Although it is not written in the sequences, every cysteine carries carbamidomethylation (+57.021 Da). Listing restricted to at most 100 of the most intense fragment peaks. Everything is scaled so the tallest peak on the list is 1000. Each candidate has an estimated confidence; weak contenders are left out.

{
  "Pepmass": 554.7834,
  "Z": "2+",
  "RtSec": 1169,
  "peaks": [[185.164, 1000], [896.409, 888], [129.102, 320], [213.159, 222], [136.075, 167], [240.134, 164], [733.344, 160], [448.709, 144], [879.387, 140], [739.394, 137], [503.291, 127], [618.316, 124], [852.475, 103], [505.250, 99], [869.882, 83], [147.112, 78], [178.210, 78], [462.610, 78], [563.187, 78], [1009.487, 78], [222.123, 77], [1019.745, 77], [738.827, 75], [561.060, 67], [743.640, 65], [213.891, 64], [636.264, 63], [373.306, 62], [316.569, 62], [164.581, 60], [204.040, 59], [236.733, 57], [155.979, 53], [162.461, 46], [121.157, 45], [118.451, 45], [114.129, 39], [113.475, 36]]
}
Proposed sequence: VIYDDNKNK
Probability correct: 0.99
Modified residues: none
Formula: C48H77N13O17
Precursor mass error: -3.4 ppm
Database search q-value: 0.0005
Source protein: Hypothetical lipoprotein (Fjoh_0663, A5FM71)
Organism: Flavobacterium johnsoniae
Observed mass: 1107.552 Da
Order not fixed by the main ion series: N6-N8
Matched peaks: 147.112 y1 | 503.291 y4 | 618.316 y5 | 733.344 y6 | 896.409 y7 | 448.709 y7 2+ | 1009.487 y8 | 505.250 y8 2+ | 213.159 b2 | 129.102 y1-H2O | 879.387 y7-NH3 | 185.164 a2 | 136.075 imm Y

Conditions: Species sampled: Flavobacterium johnsoniae UW101. Conditions of this sample: strain: UW101; extract: SDS-PAGE gel bands, trypsin digest. Digestion was done with trypsin. Run on Orbitrap Fusion Lumos.